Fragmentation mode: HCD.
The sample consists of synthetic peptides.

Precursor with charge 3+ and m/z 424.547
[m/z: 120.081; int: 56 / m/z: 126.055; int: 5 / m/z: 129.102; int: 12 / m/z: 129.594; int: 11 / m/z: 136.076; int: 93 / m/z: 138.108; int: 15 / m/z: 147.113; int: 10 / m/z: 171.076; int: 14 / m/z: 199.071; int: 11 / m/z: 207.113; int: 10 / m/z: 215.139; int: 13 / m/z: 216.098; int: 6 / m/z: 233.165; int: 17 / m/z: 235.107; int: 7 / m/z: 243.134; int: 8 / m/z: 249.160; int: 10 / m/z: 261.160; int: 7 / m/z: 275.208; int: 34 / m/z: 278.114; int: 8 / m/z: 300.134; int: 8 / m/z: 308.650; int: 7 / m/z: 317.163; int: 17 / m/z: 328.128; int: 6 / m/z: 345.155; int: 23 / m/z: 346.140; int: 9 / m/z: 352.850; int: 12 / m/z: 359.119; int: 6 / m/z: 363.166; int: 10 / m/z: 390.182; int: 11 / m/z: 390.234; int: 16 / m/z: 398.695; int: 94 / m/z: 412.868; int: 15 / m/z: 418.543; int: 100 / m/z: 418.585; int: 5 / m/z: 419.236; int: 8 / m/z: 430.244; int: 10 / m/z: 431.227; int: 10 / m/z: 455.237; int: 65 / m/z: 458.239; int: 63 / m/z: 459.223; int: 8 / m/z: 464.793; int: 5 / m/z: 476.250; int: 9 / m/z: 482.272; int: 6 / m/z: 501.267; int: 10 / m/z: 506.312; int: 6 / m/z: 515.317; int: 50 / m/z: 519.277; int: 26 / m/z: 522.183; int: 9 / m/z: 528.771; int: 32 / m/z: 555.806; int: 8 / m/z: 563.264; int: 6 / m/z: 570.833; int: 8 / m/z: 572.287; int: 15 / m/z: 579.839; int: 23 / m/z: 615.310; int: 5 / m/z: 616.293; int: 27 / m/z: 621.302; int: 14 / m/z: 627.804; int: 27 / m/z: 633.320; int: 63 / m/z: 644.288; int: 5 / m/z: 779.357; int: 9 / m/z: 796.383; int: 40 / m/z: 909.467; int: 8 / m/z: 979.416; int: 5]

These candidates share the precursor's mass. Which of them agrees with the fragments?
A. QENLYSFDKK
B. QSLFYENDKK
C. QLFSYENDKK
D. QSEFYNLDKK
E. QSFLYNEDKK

Answer: E
The b and y ions that match come to 6 for A, 13 for B, 11 for C, 8 for D and 17 for E.

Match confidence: 99%
Explained peaks:
120.081 imm. F
129.102 y1-H2O
129.594 y2-NH3^2
136.076 imm. Y
138.108 y2^2
147.113 y1
199.071 b2-NH3
207.113 internal-SF-CO
216.098 b2
233.165 internal-FL-CO
235.107 internal-SF
261.160 internal-FL
275.208 y2
278.114 internal-YN
308.650 y5-NH3^2
317.163 y5^2
345.155 b3-H2O
346.140 b3-NH3
352.850 y8^3
359.119 internal-NED
363.166 b3
390.182 y6-NH3^2
390.234 y3
398.695 y6^2
418.543 parent-H2O^3
455.237 y7^2
458.239 b4-H2O
459.223 b4-NH3
476.250 b4
501.267 y4-H2O
519.277 y4
522.183 internal-YNED
528.771 y8^2
563.264 b9^2
572.287 y9^2
615.310 y5-H2O
616.293 y5-NH3
621.302 b5-H2O
633.320 y5
779.357 y6-NH3
796.383 y6
909.467 y7
979.416 b8-H2O